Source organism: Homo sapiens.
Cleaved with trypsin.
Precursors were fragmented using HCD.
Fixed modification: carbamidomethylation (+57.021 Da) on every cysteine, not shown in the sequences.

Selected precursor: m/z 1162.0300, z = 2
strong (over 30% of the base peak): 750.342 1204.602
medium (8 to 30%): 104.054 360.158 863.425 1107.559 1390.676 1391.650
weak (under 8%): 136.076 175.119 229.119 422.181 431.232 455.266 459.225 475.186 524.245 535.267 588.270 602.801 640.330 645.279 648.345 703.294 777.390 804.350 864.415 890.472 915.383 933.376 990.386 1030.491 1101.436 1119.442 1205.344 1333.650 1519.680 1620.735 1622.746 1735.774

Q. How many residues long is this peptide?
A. It contains 20 residues.

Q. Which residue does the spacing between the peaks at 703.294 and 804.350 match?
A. With a residue mass of 101.048, threonine (T) matches the gap of 101.056.

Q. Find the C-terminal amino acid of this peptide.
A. R, that is, arginine.

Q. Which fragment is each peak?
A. 104.054 (imm M), 175.119 (y1+), 229.119 (b2+), 360.158 (b3+), 431.232 (a4+), 455.266 (internal-PPFL), 459.225 (b4+), 475.186 (internal-DMVE), 524.245 (y4+), 588.270 (b5+), 602.801 (y10++), 703.294 (b6+), 750.342 (y6+), 804.350 (b7+), 863.425 (y7+), 915.383 (b8-H2O+), 933.376 (b8+), 1101.436 (b10-H2O+), 1107.559 (y9+), 1119.442 (b10+), 1204.602 (y10+), 1333.650 (y11+), 1390.676 (y12+), 1519.680 (y13+), 1620.735 (y14+), 1735.774 (y15+)

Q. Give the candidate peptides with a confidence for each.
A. {"LDMVEDTEGEPPFLPESFDR": "99%"}

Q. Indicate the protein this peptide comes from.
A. tRNA (cytosine(72)-C(5))-methyltransferase NSUN6 (NSUN6, Q8TEA1), residues 300 to 319.

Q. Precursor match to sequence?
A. Theoretical m/z 1162.0254; mass error +4.0 ppm.